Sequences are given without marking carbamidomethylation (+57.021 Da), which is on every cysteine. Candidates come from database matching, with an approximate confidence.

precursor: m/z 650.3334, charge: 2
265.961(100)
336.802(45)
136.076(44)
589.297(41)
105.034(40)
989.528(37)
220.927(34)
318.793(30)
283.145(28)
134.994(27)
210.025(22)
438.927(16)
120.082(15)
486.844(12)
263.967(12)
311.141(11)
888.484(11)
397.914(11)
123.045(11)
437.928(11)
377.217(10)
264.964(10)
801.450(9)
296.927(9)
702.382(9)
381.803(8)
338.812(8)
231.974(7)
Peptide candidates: {"YFTSVLPDTTR": "99%"}
PTMs: none
Chemical formula: C59H90N14O19
Mass error: +1.2 ppm
Share of listed intensity explained: 34%
Neutral mass: 1298.652 Da
Assignments: {"120.082": "imm. F", "136.076": "imm. Y", "283.145": "a2", "311.141": "b2", "377.217": "y3", "589.297": "y5", "702.382": "y6", "801.450": "y7", "888.484": "y8", "989.528": "y9"}

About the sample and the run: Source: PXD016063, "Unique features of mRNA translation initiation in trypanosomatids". The study covers Leishmania tarentolae and Trypanosoma cruzi strain CL Brener. The enzyme used for digestion was trypsin. The instrument used was Q Exactive.